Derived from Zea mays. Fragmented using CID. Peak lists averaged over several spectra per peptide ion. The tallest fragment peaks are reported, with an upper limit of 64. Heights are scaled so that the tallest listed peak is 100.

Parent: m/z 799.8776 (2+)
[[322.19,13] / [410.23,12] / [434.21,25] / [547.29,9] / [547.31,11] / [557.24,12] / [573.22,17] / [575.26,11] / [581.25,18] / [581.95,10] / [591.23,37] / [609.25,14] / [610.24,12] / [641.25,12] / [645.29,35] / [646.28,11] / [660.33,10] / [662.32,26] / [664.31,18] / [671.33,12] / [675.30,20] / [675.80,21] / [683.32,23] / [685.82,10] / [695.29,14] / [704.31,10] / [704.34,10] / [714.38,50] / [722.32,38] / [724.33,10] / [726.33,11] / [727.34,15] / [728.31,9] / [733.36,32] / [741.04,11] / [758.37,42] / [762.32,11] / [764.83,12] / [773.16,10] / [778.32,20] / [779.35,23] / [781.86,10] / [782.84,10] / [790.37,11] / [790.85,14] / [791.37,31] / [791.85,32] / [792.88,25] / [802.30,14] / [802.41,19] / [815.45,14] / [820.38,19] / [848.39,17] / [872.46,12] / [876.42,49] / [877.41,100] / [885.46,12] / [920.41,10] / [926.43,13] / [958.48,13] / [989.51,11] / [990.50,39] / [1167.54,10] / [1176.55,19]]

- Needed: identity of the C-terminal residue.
  Arginine [R].

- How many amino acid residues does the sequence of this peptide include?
  The peptide has 15 residues.

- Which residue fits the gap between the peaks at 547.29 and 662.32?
  Here the gap is 115.03, a match for asparagine (N) with deamidation with its residue mass of 115.03.

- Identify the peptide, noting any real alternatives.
  FSTSGEIGSAN(deam)IVC(cam)R
Estimated probability: 0.99

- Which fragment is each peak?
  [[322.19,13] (n/a) / [410.23,12] (n/a) / [434.21,25] (y3) / [547.29,9] (y4) / [547.31,11] (n/a) / [557.24,12] (n/a) / [573.22,17] (n/a) / [575.26,11] (n/a) / [581.25,18] (a6) / [581.95,10] (n/a) / [591.23,37] (b6-H2O) / [609.25,14] (b6) / [610.24,12] (n/a) / [641.25,12] (n/a) / [645.29,35] (y5-NH3) / [646.28,11] (y5-NH3 13C) / [660.33,10] (n/a) / [662.32,26] (y5) / [664.31,18] (n/a) / [671.33,12] (n/a) / [675.30,20] (n/a) / [675.80,21] (n/a) / [683.32,23] (n/a) / [685.82,10] (n/a) / [695.29,14] (n/a) / [704.31,10] (b7-H2O) / [704.34,10] (n/a) / [714.38,50] (n/a) / [722.32,38] (b7) / [724.33,10] (n/a) / [726.33,11] (y14++) / [727.34,15] (n/a) / [728.31,9] (n/a) / [733.36,32] (y6) / [741.04,11] (n/a) / [758.37,42] (n/a) / [762.32,11] (n/a) / [764.83,12] (n/a) / [773.16,10] (n/a) / [778.32,20] (n/a) / [779.35,23] (b8) / [781.86,10] (n/a) / [782.84,10] (n/a) / [790.37,11] (n/a) / [790.85,14] (parent-H2O++) / [791.37,31] (parent-NH3++) / [791.85,32] (n/a) / [792.88,25] (n/a) / [802.30,14] (n/a) / [802.41,19] (n/a) / [815.45,14] (n/a) / [820.38,19] (y7) / [848.39,17] (n/a) / [872.46,12] (n/a) / [876.42,49] (n/a) / [877.41,100] (y8) / [885.46,12] (n/a) / [920.41,10] (n/a) / [926.43,13] (n/a) / [958.48,13] (n/a) / [989.51,11] (n/a) / [990.50,39] (y9) / [1167.54,10] (n/a) / [1176.55,19] (y11)]

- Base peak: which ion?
  The peak at m/z 877.41 belongs to y8, i.e. the last 8 residues (GSANIVCR), charge 1+.